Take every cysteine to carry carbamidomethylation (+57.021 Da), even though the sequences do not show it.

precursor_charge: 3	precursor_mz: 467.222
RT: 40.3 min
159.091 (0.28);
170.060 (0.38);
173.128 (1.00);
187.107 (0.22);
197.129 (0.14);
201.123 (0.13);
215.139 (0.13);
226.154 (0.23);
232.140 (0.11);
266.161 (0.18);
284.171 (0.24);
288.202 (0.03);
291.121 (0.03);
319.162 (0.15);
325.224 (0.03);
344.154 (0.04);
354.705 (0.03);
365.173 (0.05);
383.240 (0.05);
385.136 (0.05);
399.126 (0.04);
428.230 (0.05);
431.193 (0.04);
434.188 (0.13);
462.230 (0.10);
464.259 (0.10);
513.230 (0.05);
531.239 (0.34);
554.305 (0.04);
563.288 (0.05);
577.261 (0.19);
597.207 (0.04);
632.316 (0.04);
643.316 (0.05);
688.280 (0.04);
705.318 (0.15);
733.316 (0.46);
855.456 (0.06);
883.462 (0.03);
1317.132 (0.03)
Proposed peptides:
1. WGDGEPKVPN(deam)GDK [85%]
2. anything else [15%]
Modifications: deamidation on N10
Calculated mass: 1398.6416 Da
Share of listed intensity explained: 19%
Backbone bonds with an ion: 4 of 12
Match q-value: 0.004
Order taken from the database: W1-E5, P6-V8, G11-K13
Ion assignments:
Imm-W 159.091
y3 319.162
y8++ 428.230
y4 434.188
y5-H2O 513.230
y5 531.239
y8 855.456

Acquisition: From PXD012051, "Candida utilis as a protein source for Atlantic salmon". The sample comes from Salmo salar. For digestion, trypsin was used. These spectra were measured on Q Exactive.